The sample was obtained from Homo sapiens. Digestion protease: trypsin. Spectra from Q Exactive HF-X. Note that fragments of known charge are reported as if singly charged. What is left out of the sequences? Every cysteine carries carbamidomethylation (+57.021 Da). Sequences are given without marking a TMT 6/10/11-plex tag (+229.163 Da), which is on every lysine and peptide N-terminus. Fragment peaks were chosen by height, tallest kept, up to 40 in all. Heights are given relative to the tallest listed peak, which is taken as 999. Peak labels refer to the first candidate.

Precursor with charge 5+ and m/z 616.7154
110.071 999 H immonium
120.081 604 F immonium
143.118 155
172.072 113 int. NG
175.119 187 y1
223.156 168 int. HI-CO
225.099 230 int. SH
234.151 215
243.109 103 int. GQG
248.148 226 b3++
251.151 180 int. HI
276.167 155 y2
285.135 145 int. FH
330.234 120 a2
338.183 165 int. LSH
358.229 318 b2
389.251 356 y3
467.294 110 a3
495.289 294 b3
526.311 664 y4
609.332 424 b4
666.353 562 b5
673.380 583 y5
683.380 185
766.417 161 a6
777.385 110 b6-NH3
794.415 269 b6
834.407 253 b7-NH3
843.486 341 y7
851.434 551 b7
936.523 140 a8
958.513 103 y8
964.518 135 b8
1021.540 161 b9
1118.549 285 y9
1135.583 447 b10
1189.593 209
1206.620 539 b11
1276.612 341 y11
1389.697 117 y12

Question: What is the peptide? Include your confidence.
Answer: GAHNGQGLGNAFLSHISACDGIFHLTR
Match confidence: near certain

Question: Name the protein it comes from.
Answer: Obg-like ATPase 1 (OLA1, Q9NTK5), residues 99 to 125.

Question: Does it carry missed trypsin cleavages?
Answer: It has none.

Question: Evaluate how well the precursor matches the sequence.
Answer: The error is -0.1 ppm relative to the theoretical m/z of 616.7155.

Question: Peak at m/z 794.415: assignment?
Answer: Peak m/z 794.415 -> b6: the first 6 residues (GAHNGQ), charge 1+.